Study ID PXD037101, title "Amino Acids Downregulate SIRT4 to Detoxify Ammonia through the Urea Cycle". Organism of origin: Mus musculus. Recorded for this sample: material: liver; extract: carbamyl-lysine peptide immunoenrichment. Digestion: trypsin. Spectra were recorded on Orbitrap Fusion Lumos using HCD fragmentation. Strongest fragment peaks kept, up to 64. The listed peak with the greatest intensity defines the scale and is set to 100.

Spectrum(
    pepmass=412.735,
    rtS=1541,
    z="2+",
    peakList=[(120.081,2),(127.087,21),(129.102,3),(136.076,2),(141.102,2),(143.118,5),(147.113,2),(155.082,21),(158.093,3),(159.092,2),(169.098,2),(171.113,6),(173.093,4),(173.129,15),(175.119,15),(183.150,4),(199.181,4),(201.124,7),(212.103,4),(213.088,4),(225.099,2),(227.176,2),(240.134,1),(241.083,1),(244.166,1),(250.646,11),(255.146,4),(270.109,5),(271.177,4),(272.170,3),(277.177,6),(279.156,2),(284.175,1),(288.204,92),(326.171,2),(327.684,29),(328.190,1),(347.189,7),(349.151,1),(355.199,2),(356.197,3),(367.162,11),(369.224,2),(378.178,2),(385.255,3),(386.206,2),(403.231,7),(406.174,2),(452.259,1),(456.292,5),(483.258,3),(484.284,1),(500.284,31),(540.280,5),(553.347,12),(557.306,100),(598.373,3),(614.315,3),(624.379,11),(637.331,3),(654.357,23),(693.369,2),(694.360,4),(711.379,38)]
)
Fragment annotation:
175.12,y1+ +R
288.20,y2+ +L
403.23,y3+ +D
500.28,y4+ +P
250.65,y4++
557.31,y5+ +G
279.16,y5++
654.36,y6+ +P
327.68,y6++
711.38,y7+ +G
356.20,y7++
171.11,b2+ +LG
158.09,y1-NH3+
271.18,y2-NH3+
386.21,y3-NH3+
483.26,y4-NH3+
540.28,y5-NH3+
637.33,y6-NH3+
693.37,y7-H2O+
694.36,y7-NH3+
347.19,y7-H2O++
143.12,a2+
127.09,int. GP-CO
155.08,int. GP
212.10,int. GPG
213.09,int. PD
270.11,int. GPD
326.17,int. PDL
367.16,int. PGPD
Interpretation: LGPGPDLR
P(correct): 99%
Elemental formula: C36H61N11O11 | Matched intensity: 79% | Cleavages seen: 7 of 7 | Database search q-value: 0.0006 | Order taken from the database: none